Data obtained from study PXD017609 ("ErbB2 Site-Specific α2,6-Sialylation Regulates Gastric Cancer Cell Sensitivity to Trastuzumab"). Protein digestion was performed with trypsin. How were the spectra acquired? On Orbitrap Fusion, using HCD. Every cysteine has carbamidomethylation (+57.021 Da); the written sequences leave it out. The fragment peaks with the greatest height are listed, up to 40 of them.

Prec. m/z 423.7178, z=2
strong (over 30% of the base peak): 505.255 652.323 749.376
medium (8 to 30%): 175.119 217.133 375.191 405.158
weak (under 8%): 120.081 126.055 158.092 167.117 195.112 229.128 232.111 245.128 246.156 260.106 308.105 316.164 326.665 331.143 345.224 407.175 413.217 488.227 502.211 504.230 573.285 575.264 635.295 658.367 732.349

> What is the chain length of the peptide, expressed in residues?
A total of 7 residues.

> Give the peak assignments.
120.081 F immonium
158.092 y1-NH3
167.117 a2
175.119 y1
195.112 b2
217.133 internal PF-CO
229.128 y2-NH3
232.111 internal CV-CO
245.128 internal PF
246.156 y2
260.106 internal CV
308.105 internal FC
326.665 y5^2+
331.143 internal CVA
345.224 y3
375.191 y6^2+
405.158 internal PFC
407.175 internal FCV
488.227 y4-NH3
502.211 b4
504.230 internal PFCV
505.255 y4
575.264 internal PFCVA
635.295 y5-NH3
652.323 y5
732.349 y6-NH3
749.376 y6

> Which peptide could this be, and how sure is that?
PPFCVAR 0.99

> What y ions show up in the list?
y1, y2, y3, y4, y5 and y6.